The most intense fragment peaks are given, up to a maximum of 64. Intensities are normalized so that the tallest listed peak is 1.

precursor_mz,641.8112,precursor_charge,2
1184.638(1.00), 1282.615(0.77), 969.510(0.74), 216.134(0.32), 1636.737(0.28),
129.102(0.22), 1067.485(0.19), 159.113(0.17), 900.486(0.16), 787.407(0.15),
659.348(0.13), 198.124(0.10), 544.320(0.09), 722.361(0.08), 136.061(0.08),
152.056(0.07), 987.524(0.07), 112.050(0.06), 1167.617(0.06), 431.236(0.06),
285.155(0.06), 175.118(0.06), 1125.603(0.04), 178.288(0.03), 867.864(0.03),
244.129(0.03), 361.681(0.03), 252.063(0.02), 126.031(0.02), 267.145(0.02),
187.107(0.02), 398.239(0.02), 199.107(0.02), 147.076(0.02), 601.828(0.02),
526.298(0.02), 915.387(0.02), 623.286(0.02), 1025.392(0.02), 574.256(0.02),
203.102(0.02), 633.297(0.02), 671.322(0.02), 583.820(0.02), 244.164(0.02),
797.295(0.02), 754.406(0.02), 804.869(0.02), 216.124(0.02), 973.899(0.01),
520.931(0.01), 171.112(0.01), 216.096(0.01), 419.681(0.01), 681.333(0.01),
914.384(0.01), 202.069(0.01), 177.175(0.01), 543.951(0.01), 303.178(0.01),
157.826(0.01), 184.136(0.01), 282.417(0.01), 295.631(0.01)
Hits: {"SKS[Phospho]LQDLQQR": 0.99}
Modifications: phosphorylation on S3
Formula: C49H88N17O21P
Theoretical neutral mass: 1281.6078 Da
Mass error: +0.0 ppm
Protein's organism: Exaiptasia diaphana
Observed mass: 1281.608 Da
Interpreted peaks: 175.118 y1, 198.124 b2-H2O, 199.107 b2-NH3, 216.134 b2, 285.155 b3-H3PO4, 303.178 y2, 398.239 b4-H3PO4, 431.236 y3, 526.298 b5-H3PO4, 544.320 y4, 633.297 parent-NH3^2, 659.348 y5, 754.406 b7-H3PO4, 787.407 y6, 900.486 y7, 969.510 y8-H3PO4, 1067.485 y8, 1282.615 parent

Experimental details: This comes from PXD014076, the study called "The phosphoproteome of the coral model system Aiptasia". Sample source (organism): Exaiptasia diaphana. The sample: material: whole anemones; extract: TiO2 phosphopeptide enrichment after high pH fractionation. The proteins were cleaved with trypsin. Charge deconvolution was applied to those fragments whose charge was readable.